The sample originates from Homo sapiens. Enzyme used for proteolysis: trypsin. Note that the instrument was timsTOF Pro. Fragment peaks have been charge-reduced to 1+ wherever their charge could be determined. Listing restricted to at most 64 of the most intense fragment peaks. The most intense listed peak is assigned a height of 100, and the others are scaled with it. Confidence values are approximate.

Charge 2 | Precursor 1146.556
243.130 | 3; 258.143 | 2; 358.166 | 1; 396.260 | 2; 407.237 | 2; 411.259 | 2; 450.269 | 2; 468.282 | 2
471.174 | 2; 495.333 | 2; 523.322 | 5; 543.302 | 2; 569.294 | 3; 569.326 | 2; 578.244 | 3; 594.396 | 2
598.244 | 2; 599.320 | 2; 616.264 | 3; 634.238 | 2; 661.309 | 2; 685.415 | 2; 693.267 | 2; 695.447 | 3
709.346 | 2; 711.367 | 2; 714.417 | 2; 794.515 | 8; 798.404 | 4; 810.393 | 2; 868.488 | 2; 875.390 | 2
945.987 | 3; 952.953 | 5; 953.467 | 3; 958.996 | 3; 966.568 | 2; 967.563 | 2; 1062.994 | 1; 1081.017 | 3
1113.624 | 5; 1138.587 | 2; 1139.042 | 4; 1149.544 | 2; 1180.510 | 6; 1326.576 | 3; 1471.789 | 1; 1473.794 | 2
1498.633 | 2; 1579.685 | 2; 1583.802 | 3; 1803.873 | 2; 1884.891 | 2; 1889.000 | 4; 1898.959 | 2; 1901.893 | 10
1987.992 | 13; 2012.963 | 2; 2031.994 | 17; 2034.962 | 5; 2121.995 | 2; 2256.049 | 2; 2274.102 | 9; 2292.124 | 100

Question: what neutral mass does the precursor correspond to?
Take the m/z, subtract 1.00728, multiply what remains by 2, and you get 2291.097 Da.

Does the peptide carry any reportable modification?
None.

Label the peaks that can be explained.
709.346: y6, 1326.576: y11, 1498.633: y13, 396.260: b4, 495.333: b5, 594.396: b6, 695.447: b7, 794.515: b8, 966.568: b10, 1113.624: b11, 1583.802: b15, 1803.873: b17, 958.996: b18++, 2031.994: b19, 1081.017: b20++, 243.130: y2-H2O, 358.166: y3-H2O, 1579.685: y14-H2O, 1898.959: b18-H2O, 2292.124: parent, 258.143: internal TVG, 468.282: internal PAVVT, 471.174: internal PEED, 634.238: internal PEEDY

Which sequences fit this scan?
{"VKPAVVTVGDFPEEDYGLDEI": "90%"}